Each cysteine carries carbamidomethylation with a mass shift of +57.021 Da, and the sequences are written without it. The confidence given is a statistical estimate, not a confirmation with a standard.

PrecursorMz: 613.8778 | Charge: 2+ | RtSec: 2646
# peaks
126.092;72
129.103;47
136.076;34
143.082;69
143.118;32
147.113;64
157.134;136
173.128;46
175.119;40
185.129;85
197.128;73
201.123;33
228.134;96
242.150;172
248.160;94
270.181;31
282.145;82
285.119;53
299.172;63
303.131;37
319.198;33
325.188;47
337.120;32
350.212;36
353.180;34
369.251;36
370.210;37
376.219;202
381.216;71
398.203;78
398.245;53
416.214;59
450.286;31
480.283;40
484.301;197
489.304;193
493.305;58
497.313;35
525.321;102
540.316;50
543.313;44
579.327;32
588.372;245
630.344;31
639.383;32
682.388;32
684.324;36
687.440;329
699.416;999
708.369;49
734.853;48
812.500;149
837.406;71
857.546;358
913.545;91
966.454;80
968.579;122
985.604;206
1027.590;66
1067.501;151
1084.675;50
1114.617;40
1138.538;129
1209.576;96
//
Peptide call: AAVQK(ac)VVLGATK
Assignment confidence: 0.90
Calculated mass: 1225.7394 Da | Share of listed intensity explained: 47% | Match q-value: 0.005 | Protein match: Corrinoid/iron-sulfur protein small subunit (acsD, Q07341) | Protein positions: 12-23 | Protein's organism: Moorella thermoacetica | Order not fixed by the main ion series: none
Peaks accounted for:
| m/z | ion |
|---|---|
| 857.55 | y8 |
| 687.44 | y7 |
| 588.37 | y6 |
| 985.60 | y9 |
| 376.22 | y4 |
| 484.30 | y9-H2O^2 |
| 489.30 | y5 |
| 242.15 | b3 |
| 968.58 | y9-NH3 |
| 228.13 | int(VQ) |
| 248.16 | y2 |
| 126.09 | K(ac)-NH3 immonium |
| 143.08 | b2 |
| 147.11 | y1 |
| 299.17 | int(QK(ac)) |
| 493.31 | y9^2 |
| 1084.68 | y10 |
| 540.32 | b5 |
| 129.10 | y1-H2O |
| 370.21 | b4 |
| 369.25 | int(K(ac)VV) |
| 353.18 | b4-NH3 |
| 319.20 | y3 |
| 143.12 | K(ac) immonium |
| 639.38 | b6 |
| 270.18 | int(K(ac)V) |

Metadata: The sample was sourced from Moorella thermoacetica ATCC 39073. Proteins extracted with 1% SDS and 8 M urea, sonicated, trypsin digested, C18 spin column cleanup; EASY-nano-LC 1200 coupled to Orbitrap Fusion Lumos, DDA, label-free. Protease used: trypsin. MS instrument: Orbitrap Fusion Lumos | fragmentation: HCD.